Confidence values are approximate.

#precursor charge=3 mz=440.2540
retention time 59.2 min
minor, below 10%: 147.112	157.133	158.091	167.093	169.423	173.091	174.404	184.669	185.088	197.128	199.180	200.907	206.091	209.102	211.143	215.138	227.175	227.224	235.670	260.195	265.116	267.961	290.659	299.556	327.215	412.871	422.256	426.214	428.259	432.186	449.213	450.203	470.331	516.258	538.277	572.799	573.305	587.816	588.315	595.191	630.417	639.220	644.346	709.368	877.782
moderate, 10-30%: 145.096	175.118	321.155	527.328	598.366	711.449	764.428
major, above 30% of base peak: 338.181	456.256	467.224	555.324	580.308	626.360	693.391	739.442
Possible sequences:
- [Carbamidomethyl]-RIEVALIEYR 60%
- RIE[Carbamidomethyl]VALIEYR 5%
Observed mass: 1317.740 Da
Peaks accounted for (top candidate): b5 = 626.360; y4 = 580.308; y3 = 467.224; y2 = 338.181; b4 = 555.324; b3 = 456.256; b6 = 739.442; y5 = 693.391; a5 = 598.366; y1 = 175.118; a6 = 711.449; a4 = 527.328; y2-NH3 = 321.155; y6 = 764.428; internal-LI-CO = 199.180; y1-NH3 = 158.091; y3-H2O = 449.213; internal-LI = 227.175; b2 = 327.215; a3 = 428.259; y4²⁺ = 290.659

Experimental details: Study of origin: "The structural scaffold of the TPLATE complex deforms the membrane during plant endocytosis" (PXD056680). Source organism: Arabidopsis thaliana. Proteins were proteolysed with trypsin.